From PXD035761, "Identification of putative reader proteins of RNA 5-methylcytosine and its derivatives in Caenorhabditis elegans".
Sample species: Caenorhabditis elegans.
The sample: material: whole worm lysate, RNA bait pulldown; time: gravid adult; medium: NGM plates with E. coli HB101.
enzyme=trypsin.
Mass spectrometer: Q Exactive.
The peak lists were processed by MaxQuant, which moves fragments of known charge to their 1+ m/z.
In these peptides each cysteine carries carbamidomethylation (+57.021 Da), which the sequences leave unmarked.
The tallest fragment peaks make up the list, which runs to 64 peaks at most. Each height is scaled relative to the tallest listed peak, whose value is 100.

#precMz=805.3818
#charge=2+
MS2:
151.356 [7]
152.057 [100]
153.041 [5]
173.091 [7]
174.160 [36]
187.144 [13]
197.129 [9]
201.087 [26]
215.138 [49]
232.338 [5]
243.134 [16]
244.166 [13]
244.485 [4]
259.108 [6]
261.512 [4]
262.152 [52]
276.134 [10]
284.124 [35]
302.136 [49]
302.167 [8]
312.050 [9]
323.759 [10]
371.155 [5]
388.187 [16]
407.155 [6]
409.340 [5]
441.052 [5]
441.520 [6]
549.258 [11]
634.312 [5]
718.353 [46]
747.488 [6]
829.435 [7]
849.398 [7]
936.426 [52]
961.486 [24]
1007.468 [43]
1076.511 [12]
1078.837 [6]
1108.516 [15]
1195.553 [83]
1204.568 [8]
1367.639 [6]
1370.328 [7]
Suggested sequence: AETISTASMPIMDSR [very strong]
Molecular formula: C65H112N18O25S2; Monoisotopic mass: 1608.7487 Da; Precursor mass error: +0.2 ppm; Explained intensity: 57%; Backbone bonds with an ion: 9 of 14; Neutral mass: 1608.749 Da; Residues the ladder does not order: A1-E2, P10-D13, S14-R15
Peak identities:
262.152  y2
718.353  y6
849.398  y7
936.426  y8
1007.468  y9
1108.516  y10
1195.553  y11
201.087  b2
302.136  b3
284.124  b3-18
173.091  a2
187.144  internal TI-28
197.129  internal TI-18
215.138  internal TI